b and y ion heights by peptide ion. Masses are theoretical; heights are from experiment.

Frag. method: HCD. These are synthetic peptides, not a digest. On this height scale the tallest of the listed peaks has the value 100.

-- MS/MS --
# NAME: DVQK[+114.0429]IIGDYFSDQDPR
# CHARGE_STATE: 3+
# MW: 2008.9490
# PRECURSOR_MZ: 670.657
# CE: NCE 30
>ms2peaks
175.1190 (9) [y1]
215.1026 (16) [b2]
272.1717 (100) [y2]
343.1612 (10) [b3]
359.1617 (5) [y6^2]
387.1987 (8) [y3]
432.6960 (7) [y7^2]
514.2276 (3) [y8^2]
515.2573 (22) [y4]
585.2991 (10) [b4]
630.2842 (28) [y5]
698.3832 (17) [b5]
717.3162 (95) [y6]
811.4672 (10) [b6]
834.4048 (8) [y13^2]
864.3846 (43) [y7]
868.4887 (4) [b7]
898.4341 (4) [y14^2]
983.5156 (12) [b8]
1027.4480 (7) [y8]
1146.5790 (11) [b9]
1199.4963 (19) [y10]
1312.5804 (4) [y11]

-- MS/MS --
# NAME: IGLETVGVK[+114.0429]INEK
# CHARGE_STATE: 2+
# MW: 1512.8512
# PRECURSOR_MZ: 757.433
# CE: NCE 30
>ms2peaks
147.1128 (5) [y1]
171.1128 (13) [b2]
284.1969 (14) [b3]
390.1983 (16) [y3]
413.2395 (11) [b4]
422.7480 (1) [y6^2]
451.2587 (2) [y7^2]
500.7929 (3) [y8^2]
503.2824 (17) [y4]
514.2871 (5) [b5]
551.3168 (4) [y9^2]
613.3555 (4) [b6]
615.8381 (5) [y10^2]
670.3770 (2) [b7]
672.3801 (4) [y11^2]
700.8908 (8) [y12^2]
745.4203 (28) [y5]
769.4454 (2) [b8]
844.4887 (12) [y6]
901.5101 (100) [y7]
1000.5786 (33) [y8]
1101.6262 (39) [y9]
1230.6688 (14) [y10]
1343.7529 (1) [y11]
1400.7744 (4) [y12]

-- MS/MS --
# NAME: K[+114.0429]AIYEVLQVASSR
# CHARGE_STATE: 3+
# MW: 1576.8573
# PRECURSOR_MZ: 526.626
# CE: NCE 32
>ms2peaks
175.1190 (11) [y1]
210.6137 (3) [y4^2]
262.1510 (5) [y2]
314.1823 (4) [b2]
349.1830 (25) [y3]
409.7240 (4) [b6^2]
420.2201 (93) [y4]
427.2664 (16) [b3]
519.2885 (95) [y5]
590.3297 (10) [b4]
647.3471 (86) [y6]
719.3723 (48) [b5]
760.4312 (21) [y7]
818.4407 (100) [b6]
859.4996 (6) [y8]
931.5247 (21) [b7]
1059.5834 (10) [b8]

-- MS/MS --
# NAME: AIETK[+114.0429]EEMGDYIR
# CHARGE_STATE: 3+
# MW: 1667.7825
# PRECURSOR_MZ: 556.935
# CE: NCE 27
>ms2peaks
175.1190 (24) [y1]
185.1284 (50) [b2]
288.2030 (13) [y2]
451.2664 (25) [y3]
566.2933 (16) [y4]
623.3148 (100) [y5]
627.7928 (35) [y9^2]
678.3167 (43) [y10^2]
742.8380 (44) [y11^2]
754.3552 (47) [y6]
883.3978 (37) [y7]
915.4418 (10) [b7]
1012.4404 (39) [y8]

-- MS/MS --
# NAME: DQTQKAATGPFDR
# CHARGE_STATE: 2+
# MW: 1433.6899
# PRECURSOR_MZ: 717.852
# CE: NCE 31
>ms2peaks
175.1190 (22) [y1]
244.0928 (53) [b2]
345.1405 (10) [b3]
473.1991 (7) [b4]
534.2671 (11) [y4]
545.7856 (10) [y10^2]
591.2885 (20) [y5]
596.3094 (25) [y11^2]
660.3387 (26) [y12^2]
672.3311 (20) [b6]
692.3362 (25) [y6]
763.3734 (52) [y7]
834.4105 (100) [y8]
844.4159 (8) [b8]
962.5054 (41) [y9]
1090.5640 (11) [y10]
1191.6117 (10) [y11]

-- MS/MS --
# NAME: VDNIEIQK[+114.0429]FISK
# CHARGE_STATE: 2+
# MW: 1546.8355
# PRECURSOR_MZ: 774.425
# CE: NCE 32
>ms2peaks
147.1128 (10) [y1]
215.1026 (25) [b2]
234.1448 (42) [y2]
329.1456 (88) [b3]
347.2289 (15) [y3]
442.2296 (15) [b4]
489.2926 (2) [y7^2]
494.2973 (28) [y4]
553.8138 (2) [y8^2]
571.2722 (15) [b5]
610.3559 (4) [y9^2]
684.3563 (5) [b6]
701.3723 (3) [b11^2]
724.8908 (3) [y11^2]
736.4352 (32) [y5]
812.4149 (2) [b7]
864.4938 (46) [y6]
977.5778 (63) [y7]
1054.5527 (2) [b8]
1106.6205 (100) [y8]
1201.6212 (2) [b9]
1219.7045 (16) [y9]
1333.7474 (6) [y10]
1448.7744 (4) [y11]

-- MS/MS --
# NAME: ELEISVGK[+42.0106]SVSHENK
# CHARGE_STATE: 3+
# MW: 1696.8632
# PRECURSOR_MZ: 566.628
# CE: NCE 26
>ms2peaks
147.1128 (5) [y1]
243.1339 (11) [b2]
261.1557 (3) [y2]
372.1765 (4) [b3]
400.6985 (1) [y7^2]
485.7513 (5) [y8^2]
514.2620 (40) [y9^2]
563.7962 (26) [y10^2]
607.3122 (100) [y11^2]
614.2892 (2) [y5]
663.8542 (40) [y12^2]
719.3646 (16) [b13^2]
728.3825 (43) [b7]
776.3861 (2) [b14^2]
784.9175 (2) [y14^2]
800.3897 (10) [y7]
985.5201 (8) [b9]
1027.5167 (10) [y9]

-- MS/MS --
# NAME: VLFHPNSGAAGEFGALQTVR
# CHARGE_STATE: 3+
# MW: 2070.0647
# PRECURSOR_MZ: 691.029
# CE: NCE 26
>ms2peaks
175.1190 (11) [y1]
213.1598 (7) [b2]
252.1505 (1) [y4^2]
274.1874 (7) [y2]
308.6925 (3) [y5^2]
344.2110 (1) [y6^2]
372.7218 (1) [y7^2]
375.2350 (17) [y3]
398.2110 (1) [b7^2]
426.7218 (1) [b8^2]
446.2560 (20) [y8^2]
462.2403 (4) [b9^2]
497.2871 (7) [b4]
497.7589 (4) [b10^2]
503.2936 (37) [y4]
526.2696 (10) [b11^2]
574.8066 (2) [y11^2]
590.7909 (22) [b12^2]
616.3777 (34) [y5]
664.3251 (5) [b13^2]
682.3519 (3) [y14^2]
687.4148 (25) [y6]
692.8359 (12) [b14^2]
708.3828 (5) [b6]
728.3544 (4) [b15^2]
744.4363 (100) [y7]
787.8997 (2) [y16^2]
852.4363 (5) [b8]
856.4291 (1) [y17^2]
891.5047 (45) [y8]
923.4734 (25) [b9]
929.9634 (3) [y18^2]
986.5054 (2) [y19^2]
994.5105 (22) [b10]
1020.5472 (6) [y9]
1051.5320 (17) [b11]
1077.5687 (11) [y10]
1148.6058 (2) [y11]
1180.5746 (44) [b12]
1327.6429 (2) [b13]
1455.7015 (2) [b15]

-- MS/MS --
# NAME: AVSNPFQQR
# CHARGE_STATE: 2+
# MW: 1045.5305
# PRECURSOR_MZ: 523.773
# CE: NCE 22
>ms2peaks
171.1128 (55) [b2]
175.1190 (5) [y1]
258.1448 (25) [b3]
303.1775 (14) [y2]
338.1823 (36) [y5^2]
372.1878 (50) [b4]
395.2037 (15) [y6^2]
431.2361 (9) [y3]
438.7198 (71) [y7^2]
469.2405 (3) [b5]
488.2540 (7) [y8^2]
578.3045 (6) [y4]
675.3573 (100) [y5]
744.3675 (3) [b7]
789.4002 (25) [y6]
876.4323 (83) [y7]

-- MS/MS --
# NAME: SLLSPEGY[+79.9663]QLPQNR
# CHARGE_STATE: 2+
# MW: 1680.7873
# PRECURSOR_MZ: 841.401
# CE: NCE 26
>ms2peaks
175.1190 (2) [y1]
201.1234 (17) [b2]
289.1619 (2) [y2]
314.2074 (11) [b3]
401.2395 (13) [b4]
417.2205 (1) [y3]
514.2732 (46) [y4]
592.7584 (1) [y9^2]
627.3573 (8) [y5]
641.2848 (100) [y10^2]
684.8008 (58) [y11^2]
741.3428 (12) [y12^2]
755.4158 (4) [y6]
927.3859 (1) [b8]
998.4455 (2) [y7]
1055.4445 (13) [b9]
1168.5286 (10) [b10]
1184.5095 (3) [y9]
1281.5624 (38) [y10]
1368.5944 (12) [y11]
1481.6785 (1) [y12]

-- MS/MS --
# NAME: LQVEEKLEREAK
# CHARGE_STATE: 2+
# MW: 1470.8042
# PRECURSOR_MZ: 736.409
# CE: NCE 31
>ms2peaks
147.1128 (26) [y1]
218.1499 (14) [y2]
242.1499 (100) [b2]
341.2183 (11) [b3]
503.2936 (8) [y4]
599.3035 (7) [b5]
615.8381 (63) [y10^2]
632.3362 (13) [y5]
663.3566 (26) [b11^2]
727.3985 (35) [b6]
745.4203 (29) [y6]
873.5153 (24) [y7]
1002.5579 (39) [y8]
1131.6005 (38) [y9]
1230.6688 (84) [y10]